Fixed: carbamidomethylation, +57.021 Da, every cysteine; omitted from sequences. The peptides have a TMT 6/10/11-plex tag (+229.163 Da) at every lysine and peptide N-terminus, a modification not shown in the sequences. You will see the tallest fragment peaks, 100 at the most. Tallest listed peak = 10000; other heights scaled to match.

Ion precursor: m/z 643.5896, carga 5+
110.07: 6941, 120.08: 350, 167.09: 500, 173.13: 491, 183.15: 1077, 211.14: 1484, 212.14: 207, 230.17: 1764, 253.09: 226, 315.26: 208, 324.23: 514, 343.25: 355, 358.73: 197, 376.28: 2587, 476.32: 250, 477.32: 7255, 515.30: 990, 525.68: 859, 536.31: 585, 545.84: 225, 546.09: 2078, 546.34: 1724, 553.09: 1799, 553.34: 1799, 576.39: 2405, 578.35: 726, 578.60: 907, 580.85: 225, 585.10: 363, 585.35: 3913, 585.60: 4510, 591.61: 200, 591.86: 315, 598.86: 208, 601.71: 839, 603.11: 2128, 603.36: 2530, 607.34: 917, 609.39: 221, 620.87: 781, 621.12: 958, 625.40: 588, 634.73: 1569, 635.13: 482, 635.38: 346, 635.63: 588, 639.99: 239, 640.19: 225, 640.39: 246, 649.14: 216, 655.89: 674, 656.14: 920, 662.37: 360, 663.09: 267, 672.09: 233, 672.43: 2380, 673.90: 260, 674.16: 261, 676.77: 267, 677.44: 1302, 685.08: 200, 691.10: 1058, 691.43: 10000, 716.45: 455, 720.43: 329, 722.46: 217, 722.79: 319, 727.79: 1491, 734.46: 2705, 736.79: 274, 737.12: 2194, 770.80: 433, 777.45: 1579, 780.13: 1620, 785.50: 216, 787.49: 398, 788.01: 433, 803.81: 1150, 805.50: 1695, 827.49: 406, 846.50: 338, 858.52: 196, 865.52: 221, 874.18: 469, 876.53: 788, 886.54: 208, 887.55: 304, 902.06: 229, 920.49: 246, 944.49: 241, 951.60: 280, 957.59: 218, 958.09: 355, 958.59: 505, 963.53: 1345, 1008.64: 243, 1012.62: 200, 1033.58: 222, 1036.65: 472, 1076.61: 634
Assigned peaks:
376.28 → y1
477.32 → y2
576.39 → y3
677.44 → y4
734.46 → y5
805.50 → y6
876.53 → y7
343.25 → b1
515.30 → b3
662.37 → b4
609.39 → b7++
788.01 → b8++
525.68 → b8+++
902.06 → b10++
601.71 → b10+++
951.60 → b11++
634.73 → b11+++
672.43 → b12+++
1036.65 → b13++
691.43 → b13+++
737.12 → b14+++
780.13 → b15+++
803.81 → b16+++
827.49 → b17+++
846.50 → b18+++
716.45 → y5-H2O
358.73 → y5-H2O++
787.49 → y6-H2O
858.52 → y7-H2O
315.26 → a1
639.99 → parent-H2O^5
640.19 → parent-NH3^5
110.07 → imm H
120.08 → imm F
230.17 → cleaved tag
640.39 → parent-NH3^5 M+1
Best candidate: IGDFVVKKPMVLGHEAAGTVTK - high
Modified residues: only the fixed ones; Error: -0.4 ppm; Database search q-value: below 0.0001; Measured neutral mass: 3212.912 Da; Order not shown by the fragments: G2-D3, V5-K7, P9-M10

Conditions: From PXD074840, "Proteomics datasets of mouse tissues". Sampled organism(s): Mus musculus. Conditions of this sample: strain: C57BL/6N; sex: male and female mixed in TMT set. For digestion, trypsin was used. Instrument used: Orbitrap Exploris 240. Fragmentation used: HCD.